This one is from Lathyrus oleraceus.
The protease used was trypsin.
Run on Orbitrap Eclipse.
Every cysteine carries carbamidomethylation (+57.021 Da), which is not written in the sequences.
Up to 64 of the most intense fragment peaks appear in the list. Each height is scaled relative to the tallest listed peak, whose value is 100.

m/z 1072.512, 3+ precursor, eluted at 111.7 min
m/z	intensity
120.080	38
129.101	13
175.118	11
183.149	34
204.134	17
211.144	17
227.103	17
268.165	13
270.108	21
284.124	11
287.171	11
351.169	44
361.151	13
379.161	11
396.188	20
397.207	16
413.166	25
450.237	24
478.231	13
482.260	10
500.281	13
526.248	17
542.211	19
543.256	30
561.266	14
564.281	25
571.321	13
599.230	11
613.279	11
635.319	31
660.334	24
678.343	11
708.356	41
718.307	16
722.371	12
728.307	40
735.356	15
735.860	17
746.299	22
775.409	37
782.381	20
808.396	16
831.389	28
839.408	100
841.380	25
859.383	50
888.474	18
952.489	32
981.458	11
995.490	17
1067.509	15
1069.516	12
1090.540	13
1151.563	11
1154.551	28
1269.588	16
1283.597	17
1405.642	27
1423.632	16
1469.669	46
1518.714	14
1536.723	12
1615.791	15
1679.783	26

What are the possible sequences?
SGSFVSLPEGEEGFLPIGEESDIGFANVM(ox)GK
How sure: firm

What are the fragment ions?
120.080	immonium F
129.101	y1-H2O
183.149	int(LP-CO)
204.134	y2
211.144	int(LP)
227.103	int(PE)
268.165	int(PIG)
284.124	int(PEG)
287.171	y3-CH4SO
351.169	y3
361.151	b4-H2O
379.161	b4
397.207	int(LPEG)
413.166	int(PEGE)
450.237	y4
478.231	b5
500.281	y5-CH4SO
526.248	int(PIGEE)
542.211	int(PEGEE)
564.281	y5
571.321	y6-CH4SO
599.230	int(PEGEEG)
613.279	int(PIGEES)
635.319	y6
660.334	b7-H2O
678.343	b7
775.409	b8
782.381	y7
831.389	y16-H2O²⁺
839.408	y8
952.489	y9
1067.509	y10
1154.551	y11
1269.588	y24²⁺
1283.597	y12
1405.642	b14-H2O
1423.632	b14
1469.669	y14
1518.714	b15-H2O
1536.723	b15
1615.791	y16-CH4SO
1679.783	y16